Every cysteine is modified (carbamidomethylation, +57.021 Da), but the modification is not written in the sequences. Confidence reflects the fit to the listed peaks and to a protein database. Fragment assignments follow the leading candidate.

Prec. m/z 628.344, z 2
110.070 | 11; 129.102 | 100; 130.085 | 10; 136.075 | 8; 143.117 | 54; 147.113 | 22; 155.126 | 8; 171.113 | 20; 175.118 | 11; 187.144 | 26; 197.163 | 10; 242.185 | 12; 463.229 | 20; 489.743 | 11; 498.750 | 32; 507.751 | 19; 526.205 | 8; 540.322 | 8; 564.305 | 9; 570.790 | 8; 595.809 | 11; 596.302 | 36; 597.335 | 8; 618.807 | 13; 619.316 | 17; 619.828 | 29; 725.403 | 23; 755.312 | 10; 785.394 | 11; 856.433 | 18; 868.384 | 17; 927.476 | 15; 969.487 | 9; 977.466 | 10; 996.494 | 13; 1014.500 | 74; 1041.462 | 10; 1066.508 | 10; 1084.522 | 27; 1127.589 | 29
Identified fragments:
147.11: y1
597.34: y5
785.39: y7
856.43: y8
927.48: y9
1014.50: y10
507.75: y10^2
1127.59: y11
564.31: y11^2
242.19: b2
463.23: b9^2
996.49: b10
498.75: b10^2
129.10: y1-H2O
130.09: y1-NH3
489.74: b10-H2O^2
619.83: precursor-NH3^2
110.07: immonium H
Best candidate: KLSAAGMHEALK
Confidence: firm
Elemental formula: C54H94N16O16S
Explained intensity: 56%
Precursor neutral mass: 1254.673 Da

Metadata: Sample details: run type: standard. Fragmentation was done with HCD. Material: synthetic peptides.